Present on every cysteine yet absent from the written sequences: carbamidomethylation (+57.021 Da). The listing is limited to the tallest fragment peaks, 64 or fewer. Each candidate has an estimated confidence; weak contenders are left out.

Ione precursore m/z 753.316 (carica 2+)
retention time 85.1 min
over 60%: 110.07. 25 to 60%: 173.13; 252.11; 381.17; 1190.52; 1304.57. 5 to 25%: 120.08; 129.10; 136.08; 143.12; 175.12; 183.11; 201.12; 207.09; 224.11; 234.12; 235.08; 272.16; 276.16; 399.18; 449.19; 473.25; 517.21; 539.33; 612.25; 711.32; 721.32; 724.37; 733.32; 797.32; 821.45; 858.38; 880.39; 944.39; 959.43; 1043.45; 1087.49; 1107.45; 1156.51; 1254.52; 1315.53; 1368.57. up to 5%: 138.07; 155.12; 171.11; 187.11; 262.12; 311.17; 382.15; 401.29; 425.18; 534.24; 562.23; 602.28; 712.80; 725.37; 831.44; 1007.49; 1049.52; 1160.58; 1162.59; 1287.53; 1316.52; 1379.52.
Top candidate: HNFYFMEM[+15.9949]NTR - low, 50%; or HNFYFM[+15.9949]EMNTR - low, 45%
Too few site-determining ions to place the modification firmly.
Species: Mus musculus; Measured neutral mass: 1504.617 Da
Assigned peaks under the best match:
110.07 → immonium H
252.11 → b2
1190.52 → y9-CH4SO
1304.57 → y10-CH4SO
381.17 → b3-H2O
1043.45 → y8-CH4SO
175.12 → y1
880.39 → y7-CH4SO
136.08 → immonium Y
235.08 → b2-NH3
399.18 → b3
1254.52 → y9
721.32 → precursor-CH4SO^2
944.39 → y7
120.08 → immonium F
1107.45 → y8
1368.57 → y10
733.32 → y6-CH4SO
473.25 → y4-CH4SO
234.12 → int. NF-CO
276.16 → y2
797.32 → y6
224.11 → a2
382.15 → b3-NH3
562.23 → b4
262.12 → int. NF
602.28 → y5-CH4SO
534.24 → a4
425.18 → int. NFY

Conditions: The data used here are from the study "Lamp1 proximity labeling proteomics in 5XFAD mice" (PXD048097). The sample was obtained from Mus musculus. Conditions of this sample: treatment: proximity labeling with Lamp1 bait. Proteins were proteolysed with trypsin. The instrument in this experiment was Q Exactive; ions were fragmented by HCD.